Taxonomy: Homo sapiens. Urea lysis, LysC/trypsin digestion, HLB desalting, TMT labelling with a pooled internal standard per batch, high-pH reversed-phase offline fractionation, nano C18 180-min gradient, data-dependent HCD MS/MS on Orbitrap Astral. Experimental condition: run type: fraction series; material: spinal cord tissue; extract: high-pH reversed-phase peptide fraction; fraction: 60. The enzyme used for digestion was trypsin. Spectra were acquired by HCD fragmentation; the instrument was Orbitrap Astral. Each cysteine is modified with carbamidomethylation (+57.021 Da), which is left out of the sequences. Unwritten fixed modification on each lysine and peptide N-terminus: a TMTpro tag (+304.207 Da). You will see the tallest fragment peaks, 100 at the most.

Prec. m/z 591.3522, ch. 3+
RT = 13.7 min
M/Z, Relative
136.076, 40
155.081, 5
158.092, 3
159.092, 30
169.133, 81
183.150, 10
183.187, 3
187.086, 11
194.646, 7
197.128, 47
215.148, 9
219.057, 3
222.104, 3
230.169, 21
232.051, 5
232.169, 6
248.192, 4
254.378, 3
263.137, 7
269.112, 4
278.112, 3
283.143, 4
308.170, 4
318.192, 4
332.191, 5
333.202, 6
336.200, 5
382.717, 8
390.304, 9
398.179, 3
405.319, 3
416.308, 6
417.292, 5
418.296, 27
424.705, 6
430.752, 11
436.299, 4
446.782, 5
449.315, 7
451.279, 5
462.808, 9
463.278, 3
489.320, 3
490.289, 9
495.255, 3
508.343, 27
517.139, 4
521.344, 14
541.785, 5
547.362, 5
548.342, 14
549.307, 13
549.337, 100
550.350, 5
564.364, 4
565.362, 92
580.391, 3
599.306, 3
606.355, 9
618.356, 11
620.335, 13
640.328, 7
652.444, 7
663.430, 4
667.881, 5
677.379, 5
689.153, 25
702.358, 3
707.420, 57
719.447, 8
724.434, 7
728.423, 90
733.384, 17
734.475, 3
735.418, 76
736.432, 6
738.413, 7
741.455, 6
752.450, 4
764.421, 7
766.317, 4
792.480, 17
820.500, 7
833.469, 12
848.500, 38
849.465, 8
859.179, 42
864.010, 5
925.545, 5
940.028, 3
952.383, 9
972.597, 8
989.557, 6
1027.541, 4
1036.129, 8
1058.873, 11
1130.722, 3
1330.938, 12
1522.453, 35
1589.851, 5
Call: LMWIPVYGGK
Confidence in the match: 0.99
Modified residues: only the fixed ones
Calculated mass: 1771.0352 Da
Error: -0.2 ppm
Source protein: Collagen alpha-1(XIV) chain (COL14A1, Q05707)
Neutral mass: 1771.035 Da
Order not shown by the fragments: P5-V6, G9-K10
Interpreted peaks: Imm-Y at 136.076; Imm-W at 159.092; int PV-CO at 169.133; int PV at 197.128; int VY at 263.137; int YGG at 278.112; a1 at 390.304; b1 at 418.296; y2 at 508.343; a2 at 521.344; b2 at 549.337; y3 at 565.362; a3 at 707.420; y4 at 728.423; b3 at 735.418; a4 at 820.500; b4 at 848.500